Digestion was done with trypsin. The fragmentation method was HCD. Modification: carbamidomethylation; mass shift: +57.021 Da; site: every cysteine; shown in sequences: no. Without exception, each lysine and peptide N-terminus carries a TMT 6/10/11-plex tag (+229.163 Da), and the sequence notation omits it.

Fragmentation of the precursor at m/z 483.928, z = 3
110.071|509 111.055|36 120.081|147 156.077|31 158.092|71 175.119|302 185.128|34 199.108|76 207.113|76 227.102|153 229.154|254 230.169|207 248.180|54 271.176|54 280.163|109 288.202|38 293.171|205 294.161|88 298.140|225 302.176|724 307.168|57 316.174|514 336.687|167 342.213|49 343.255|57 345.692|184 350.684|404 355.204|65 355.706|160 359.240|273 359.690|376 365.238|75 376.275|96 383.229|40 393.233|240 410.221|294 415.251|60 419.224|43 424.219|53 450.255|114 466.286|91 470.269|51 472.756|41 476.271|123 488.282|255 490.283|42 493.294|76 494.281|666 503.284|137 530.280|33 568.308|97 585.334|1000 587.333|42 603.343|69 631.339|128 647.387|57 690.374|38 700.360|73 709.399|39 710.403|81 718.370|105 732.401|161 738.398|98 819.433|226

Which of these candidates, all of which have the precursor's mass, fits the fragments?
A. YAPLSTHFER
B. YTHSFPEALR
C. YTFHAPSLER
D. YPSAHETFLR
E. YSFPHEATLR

Candidate B. Matching the b and y ions to the spectrum gives 2 for A, 15 for B, 4 for C, 4 for D and 3 for E.

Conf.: high
Explained peaks:
| m/z | ion |
|---|---|
| 110.071 | imm(H) |
| 120.081 | imm(F) |
| 158.092 | y1-NH3 |
| 175.119 | y1 |
| 185.128 | int AL |
| 199.108 | int PE-CO |
| 227.102 | int PE |
| 230.169 | intact tag |
| 271.176 | y2-NH3 |
| 288.202 | y2 |
| 293.171 | y5++ |
| 298.140 | int PEA |
| 307.168 | b3-H2O++ |
| 316.174 | b3++ |
| 342.213 | y3-NH3 |
| 350.684 | b4-H2O++ |
| 359.240 | y3 |
| 359.690 | b4++ |
| 365.238 | a1 |
| 393.233 | b1 |
| 410.221 | y7++ |
| 424.219 | b5-H2O++ |
| 466.286 | a2 |
| 470.269 | y4-H2O |
| 476.271 | b2-H2O |
| 488.282 | y4 |
| 494.281 | b2 |
| 568.308 | y5-NH3 |
| 585.334 | y5 |
| 603.343 | a3 |
| 631.339 | b3 |
| 690.374 | a4 |
| 700.360 | b4-H2O |
| 718.370 | b4 |
| 732.401 | y6 |
| 819.433 | y7 |